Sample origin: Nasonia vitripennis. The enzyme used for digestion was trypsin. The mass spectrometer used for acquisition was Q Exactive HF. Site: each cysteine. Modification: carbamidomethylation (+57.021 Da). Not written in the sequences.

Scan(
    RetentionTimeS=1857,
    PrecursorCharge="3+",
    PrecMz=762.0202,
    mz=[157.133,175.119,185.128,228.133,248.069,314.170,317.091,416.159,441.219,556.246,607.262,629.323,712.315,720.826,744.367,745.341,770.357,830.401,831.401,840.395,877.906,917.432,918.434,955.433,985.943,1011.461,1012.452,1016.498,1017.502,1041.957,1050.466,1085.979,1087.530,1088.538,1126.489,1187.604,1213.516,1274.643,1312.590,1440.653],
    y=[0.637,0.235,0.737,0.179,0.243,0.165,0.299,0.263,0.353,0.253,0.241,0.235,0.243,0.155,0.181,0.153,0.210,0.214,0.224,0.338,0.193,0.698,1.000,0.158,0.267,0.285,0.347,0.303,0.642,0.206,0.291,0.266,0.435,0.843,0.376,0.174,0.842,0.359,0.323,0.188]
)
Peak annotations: y1 (175.119) | y3 (441.219) | y4 (556.246) | y7 (840.395) | y9 (1011.461) | y10 (1126.489) | y11 (1213.516) | y11(2+) (607.262) | y12 (1312.590) | y13 (1440.653) | y13(2+) (720.826) | y14(2+) (770.357) | y16(2+) (877.906) | y18(2+) (985.943) | y19(2+) (1050.466) | y20(2+) (1085.979) | b2 (185.128) | b3 (314.170) | b7 (745.341) | y13-17(2+) (712.315) | y19-17(2+) (1041.957) | b9-17 (955.433) | a2 (157.133) | int QV (228.133)
Leading candidate: IAETDSQVQVSN(deam)GNGNIDHER
Certainty: 50%
Other possibilities: IAETDSQVQVSNGN(deam)GNIDHER (prob. 45%)
Same sequence; the site is what is uncertain.
Precursor neutral mass: 2283.039 Da